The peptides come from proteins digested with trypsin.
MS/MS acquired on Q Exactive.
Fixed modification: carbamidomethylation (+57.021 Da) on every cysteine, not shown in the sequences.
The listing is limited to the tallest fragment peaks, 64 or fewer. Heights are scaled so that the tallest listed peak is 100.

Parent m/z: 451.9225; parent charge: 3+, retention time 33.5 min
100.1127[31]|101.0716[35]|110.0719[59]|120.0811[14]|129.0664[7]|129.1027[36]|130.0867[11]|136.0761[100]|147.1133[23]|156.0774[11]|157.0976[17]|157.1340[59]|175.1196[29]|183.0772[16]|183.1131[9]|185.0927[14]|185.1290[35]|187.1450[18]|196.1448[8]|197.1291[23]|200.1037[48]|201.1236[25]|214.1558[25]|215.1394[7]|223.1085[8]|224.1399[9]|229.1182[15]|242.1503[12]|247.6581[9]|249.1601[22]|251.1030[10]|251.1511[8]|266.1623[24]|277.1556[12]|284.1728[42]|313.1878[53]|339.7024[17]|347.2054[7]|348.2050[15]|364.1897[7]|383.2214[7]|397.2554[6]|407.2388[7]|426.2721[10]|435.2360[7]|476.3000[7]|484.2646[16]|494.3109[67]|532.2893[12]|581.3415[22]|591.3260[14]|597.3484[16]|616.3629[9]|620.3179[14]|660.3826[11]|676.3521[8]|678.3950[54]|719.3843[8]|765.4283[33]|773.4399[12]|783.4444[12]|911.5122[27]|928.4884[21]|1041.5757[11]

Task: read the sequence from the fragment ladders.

The uncharged mass of the precursor at m/z 451.9225 (3+) is 1352.746 Da.

The y series goes from the C-terminus, and its starting value is water plus a proton (19.018):
y1 147.1133: +128.0955 = K
y2 284.1728: +137.0595 = H
y3 397.2554: +113.0826 = L/I
y4 494.3109: +97.0555 = P
y5 581.3415: +87.0306 = S
y6 678.3950: +97.0535 = P
y7 765.4283: +87.0333 = S
y8 928.4884: +163.0601 = Y
y9 1041.5757: +113.0873 = L/I
Intact peptide (MH+) less the final y ion: 312.18 = an unassigned stretch

Starting from a proton (1.007), the b series reads from the N-terminus:
b2 185.1290: +184.1217 = a gap (could be A + L/I, in either order)
b3 313.1878: +128.0588 = Q
b4 426.2721: +113.0843 = L/I

Putting the steps together: (184.1217 Da)QLYSPSPLHK. This is not a full sequence. Any L could be I.

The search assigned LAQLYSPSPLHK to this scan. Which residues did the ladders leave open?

LA accounts for the 184.1217 gap (calc. 184.121).
Its calculated mass is 1352.745 Da, and the precursor gives 1352.746.

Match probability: 0.99
Peak identities: 147.1133 = y1, 284.1728 = y2, 397.2554 = y3, 494.3109 = y4, 247.6581 = y4 2+, 581.3415 = y5, 678.3950 = y6, 339.7024 = y6 2+, 765.4283 = y7, 383.2214 = y7 2+, 928.4884 = y8, 1041.5757 = y9, 185.1290 = b2, 313.1878 = b3, 426.2721 = b4, 129.1027 = y1-H2O, 130.0867 = y1-NH3, 266.1623 = y2-H2O, 476.3000 = y4-H2O, 660.3826 = y6-H2O, 157.1340 = a2, 157.0976 = int(SP-CO), 185.0927 = int(SP), 200.1037 = int(AQ), 214.1558 = int(QL-CO), 223.1085 = int(YS-CO), 242.1503 = int(QL), 249.1601 = int(LY-CO), 251.1030 = int(YS), 251.1511 = int(LH), 277.1556 = int(LY), 348.2050 = int(PLH), 364.1897 = int(LYS), 435.2360 = int(SPLH), 532.2893 = int(PSPLH), 101.0716 = Imm-Q, 110.0719 = Imm-H, 136.0761 = Imm-Y